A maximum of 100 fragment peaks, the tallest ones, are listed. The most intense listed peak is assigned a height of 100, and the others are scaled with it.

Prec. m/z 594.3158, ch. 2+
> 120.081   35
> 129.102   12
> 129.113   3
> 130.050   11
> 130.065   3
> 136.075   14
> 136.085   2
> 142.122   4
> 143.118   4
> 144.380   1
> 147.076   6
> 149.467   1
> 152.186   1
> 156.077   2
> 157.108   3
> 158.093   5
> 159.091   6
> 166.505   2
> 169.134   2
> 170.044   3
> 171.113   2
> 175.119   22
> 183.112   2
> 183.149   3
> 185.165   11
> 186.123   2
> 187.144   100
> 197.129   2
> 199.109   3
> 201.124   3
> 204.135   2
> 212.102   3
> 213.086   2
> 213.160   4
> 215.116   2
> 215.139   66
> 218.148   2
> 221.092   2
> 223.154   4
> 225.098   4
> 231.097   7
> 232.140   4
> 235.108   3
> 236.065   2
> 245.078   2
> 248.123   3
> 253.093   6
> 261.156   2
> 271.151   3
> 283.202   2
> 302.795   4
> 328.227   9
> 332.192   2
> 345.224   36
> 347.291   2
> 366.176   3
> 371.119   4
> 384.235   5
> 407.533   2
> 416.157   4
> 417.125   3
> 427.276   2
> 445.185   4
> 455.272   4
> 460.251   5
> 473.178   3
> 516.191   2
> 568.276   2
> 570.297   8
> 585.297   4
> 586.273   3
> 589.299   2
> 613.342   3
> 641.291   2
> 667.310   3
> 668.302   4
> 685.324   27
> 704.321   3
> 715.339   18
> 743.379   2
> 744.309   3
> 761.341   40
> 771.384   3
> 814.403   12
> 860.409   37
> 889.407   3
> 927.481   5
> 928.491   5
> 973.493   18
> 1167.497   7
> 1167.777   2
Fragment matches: 175.119 -> y1 | 232.140 -> y2 | 345.224 -> y3 | 460.251 -> y4 | 589.299 -> y5 | 704.321 -> y6 | 761.341 -> y7 | 860.409 -> y8 | 973.493 -> y9 | 215.139 -> b2 | 157.108 -> y1-H2O | 158.093 -> y1-NH3 | 215.116 -> y2-NH3 | 744.309 -> y7-NH3 | 197.129 -> b2-H2O | 187.144 -> a2 | 143.118 -> int. LG-CO | 171.113 -> int. LG | 185.165 -> int. IV-CO | 213.160 -> int. IV | 245.078 -> int. S[Formyl]E | 417.125 -> int. GS[Formyl]ED | 129.113 -> Imm-R
Putative peptide: TLIVGS[Formyl]EDLGR
Confidence: 90%
Elemental formula: C50H86N14O19
Calculated monoisotopic mass: 1186.6194 Da
Share of listed intensity explained: 54%
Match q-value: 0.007
Measured neutral mass: 1186.617 Da

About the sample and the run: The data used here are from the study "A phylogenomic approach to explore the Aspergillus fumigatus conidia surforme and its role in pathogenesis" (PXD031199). Experimental condition: material: conidial surface peptides (trypsin shaving); medium: potato dextrose agar. Digestion protease: trypsin. Measured on Q Exactive HF.